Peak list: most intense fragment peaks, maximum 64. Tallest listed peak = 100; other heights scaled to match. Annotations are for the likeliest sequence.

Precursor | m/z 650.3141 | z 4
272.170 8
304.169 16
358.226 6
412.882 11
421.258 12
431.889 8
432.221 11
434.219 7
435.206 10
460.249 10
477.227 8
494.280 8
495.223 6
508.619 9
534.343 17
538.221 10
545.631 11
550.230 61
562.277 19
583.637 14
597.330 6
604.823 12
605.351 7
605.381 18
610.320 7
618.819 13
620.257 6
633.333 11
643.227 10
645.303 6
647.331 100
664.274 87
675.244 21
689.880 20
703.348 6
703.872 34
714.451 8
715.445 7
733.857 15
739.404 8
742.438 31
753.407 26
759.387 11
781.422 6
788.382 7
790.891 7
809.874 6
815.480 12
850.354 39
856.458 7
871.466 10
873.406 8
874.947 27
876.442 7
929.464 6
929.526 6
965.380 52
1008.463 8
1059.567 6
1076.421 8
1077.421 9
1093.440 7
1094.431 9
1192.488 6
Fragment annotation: 435.21: y3 | 550.23: y4 | 664.27: y5 | 850.35: y6 | 965.38: y7 | 1093.44: y8 | 421.26: b4 | 534.34: b5 | 605.38: b6 | 742.44: b7 | 618.82: b11²⁺ | 412.88: b11³⁺ | 647.33: b12²⁺ | 431.89: b12³⁺ | 703.87: b13²⁺ | 753.41: b14²⁺ | 874.95: b16²⁺ | 583.64: b16³⁺ | 1076.42: y8-NH3 | 538.22: y8-H2O²⁺ | 432.22: b12³⁺ 13C | 1077.42: y8-NH3 13C
Peptide: GLLHIAHPMEHGIVQDWNDMER
Match probability: 0.99
PTMs: none
Theoretical neutral mass: 2597.2267 Da
Matched intensity: 61%
Bonds covered: 13 of 21
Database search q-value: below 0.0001
Observed mass: 2597.227 Da
Order taken from the database: G1-H4, P8-H11, M20-R22

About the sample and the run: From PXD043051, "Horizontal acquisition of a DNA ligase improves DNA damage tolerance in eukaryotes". The biological material was derived from Adineta vaga. Recorded for this sample: material: whole animal soluble protein extract. The protease here was trypsin. Acquired on timsTOF Pro.